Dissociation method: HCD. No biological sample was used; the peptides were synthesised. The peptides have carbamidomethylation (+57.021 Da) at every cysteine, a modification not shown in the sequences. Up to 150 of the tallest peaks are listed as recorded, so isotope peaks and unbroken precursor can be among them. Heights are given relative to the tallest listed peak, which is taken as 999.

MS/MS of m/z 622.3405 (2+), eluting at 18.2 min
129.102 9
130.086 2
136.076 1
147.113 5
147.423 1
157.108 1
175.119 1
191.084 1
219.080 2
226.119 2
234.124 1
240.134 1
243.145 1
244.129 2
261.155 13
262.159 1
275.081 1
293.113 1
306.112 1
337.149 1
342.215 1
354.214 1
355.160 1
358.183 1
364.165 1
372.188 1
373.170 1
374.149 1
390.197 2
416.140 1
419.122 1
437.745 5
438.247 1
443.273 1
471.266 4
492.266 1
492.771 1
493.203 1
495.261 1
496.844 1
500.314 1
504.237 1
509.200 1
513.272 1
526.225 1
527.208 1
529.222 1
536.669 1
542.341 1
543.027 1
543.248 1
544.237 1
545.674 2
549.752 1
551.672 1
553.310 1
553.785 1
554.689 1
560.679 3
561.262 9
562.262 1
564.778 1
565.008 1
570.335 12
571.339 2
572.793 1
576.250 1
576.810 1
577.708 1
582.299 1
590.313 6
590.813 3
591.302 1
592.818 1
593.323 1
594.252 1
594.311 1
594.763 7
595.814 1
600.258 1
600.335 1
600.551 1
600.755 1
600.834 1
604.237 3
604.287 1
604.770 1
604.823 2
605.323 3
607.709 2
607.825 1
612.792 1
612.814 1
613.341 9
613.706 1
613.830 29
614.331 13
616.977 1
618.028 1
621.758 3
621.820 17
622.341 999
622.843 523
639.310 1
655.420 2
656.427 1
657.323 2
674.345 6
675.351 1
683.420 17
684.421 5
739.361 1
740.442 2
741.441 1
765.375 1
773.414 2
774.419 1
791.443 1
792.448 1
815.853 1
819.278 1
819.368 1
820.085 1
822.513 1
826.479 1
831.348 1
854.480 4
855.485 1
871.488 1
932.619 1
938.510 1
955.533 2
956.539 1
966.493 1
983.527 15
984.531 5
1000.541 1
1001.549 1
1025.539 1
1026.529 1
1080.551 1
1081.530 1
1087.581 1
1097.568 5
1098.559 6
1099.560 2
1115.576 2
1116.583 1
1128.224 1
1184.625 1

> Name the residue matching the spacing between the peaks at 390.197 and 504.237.
Delta = 114.040; match: asparagine (N) (residue mass 114.043).

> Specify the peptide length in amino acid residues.
Peptide length = 11 residues.

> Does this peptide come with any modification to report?
None.

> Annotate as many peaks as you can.
147.11 y1 +K
261.16 y2 +N
390.20 y3 +E
504.24 y4 +N
561.26 y5 +G
674.35 y6 +I
773.41 y7 +V
1000.54 y9 +NI
1087.58 y10 +S
358.18 b3 +RSN
471.27 b4 +I
570.34 b5 +V
683.42 b6 +I
342.22 b6(2+)
740.44 b7 +G
854.48 b8 +N
983.53 b9 +E
492.27 b9(2+)
1097.57 b10 +N
129.10 y1-18
130.09 y1-17
243.15 y2-18
244.13 y2-17
372.19 y3-18
373.17 y3-17
543.25 y5-18
544.24 y5-17
657.32 y6-17
553.31 b5-17
966.49 b9-17
1080.55 b10-17
443.27 a4
542.34 a5
655.42 a6
955.53 a9
613.34 precursor-18(2+)
613.83 precursor-17(2+)
622.34 precursor(2+)
262.16 y2 13C
492.77 b9(2+) 13C
562.26 y5 13C
571.34 b5 13C
614.33 precursor-17(2+) 13C
622.84 precursor(2+) 13C
656.43 a6 13C
675.35 y6 13C
684.42 b6 13C
741.44 b7 13C
774.42 y7 13C
855.49 b8 13C
956.54 a9 13C
984.53 b9 13C
1001.55 y9 13C

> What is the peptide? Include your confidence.
RSNIVIGNENK, 99%

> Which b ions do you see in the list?
b3, b4, b5, b6, b7, b8, b9 and b10.

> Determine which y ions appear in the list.
y1, y2, y3, y4, y5, y6, y7, y9 and y10.

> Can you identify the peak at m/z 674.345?
Identity of m/z 674.345: y6 - the last 6 residues (IGNENK), charge 1+.